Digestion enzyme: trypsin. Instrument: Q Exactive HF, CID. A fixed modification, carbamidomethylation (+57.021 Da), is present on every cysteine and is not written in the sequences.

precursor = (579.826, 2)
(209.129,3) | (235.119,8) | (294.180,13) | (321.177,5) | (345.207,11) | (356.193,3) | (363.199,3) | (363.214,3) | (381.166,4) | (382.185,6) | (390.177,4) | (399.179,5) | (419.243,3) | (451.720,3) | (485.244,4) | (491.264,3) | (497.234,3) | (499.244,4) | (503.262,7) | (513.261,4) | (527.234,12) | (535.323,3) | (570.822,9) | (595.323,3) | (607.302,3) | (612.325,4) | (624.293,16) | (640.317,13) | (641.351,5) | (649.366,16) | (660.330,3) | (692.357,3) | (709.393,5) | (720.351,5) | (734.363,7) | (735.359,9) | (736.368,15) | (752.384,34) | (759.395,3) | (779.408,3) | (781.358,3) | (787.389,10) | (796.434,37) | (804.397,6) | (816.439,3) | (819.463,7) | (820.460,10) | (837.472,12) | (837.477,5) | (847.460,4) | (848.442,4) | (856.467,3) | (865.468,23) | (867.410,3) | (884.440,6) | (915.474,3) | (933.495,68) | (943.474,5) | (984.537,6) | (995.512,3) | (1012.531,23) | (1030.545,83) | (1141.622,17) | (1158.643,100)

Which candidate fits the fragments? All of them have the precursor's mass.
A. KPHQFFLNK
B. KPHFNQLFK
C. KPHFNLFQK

Option B: KPHFNQLFK.

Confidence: high, 99%
Peak assignments: b2-NH3 (209.13), int(PH) (235.12), y2 (294.18), b3-H2O (345.21), int(NQL) (356.19), b3 (363.21), int(PHF) (382.19), int(FNQ) (390.18), int(HFN) (399.18), int(FNQL) (503.26), int(HFNQ) (527.23), y4 (535.32), prec-H2O(2+) (570.82), b5-NH3 (607.30), y5 (649.37), b6-NH3 (735.36), b6 (752.38), y6-NH3 (779.41), y6 (796.43), a7 (837.47), b7-H2O (847.46), b7-NH3 (848.44), b7 (865.47), y7 (933.50), a8 (984.54), b8-NH3 (995.51), b8 (1012.53), y8 (1030.55), prec (1158.64)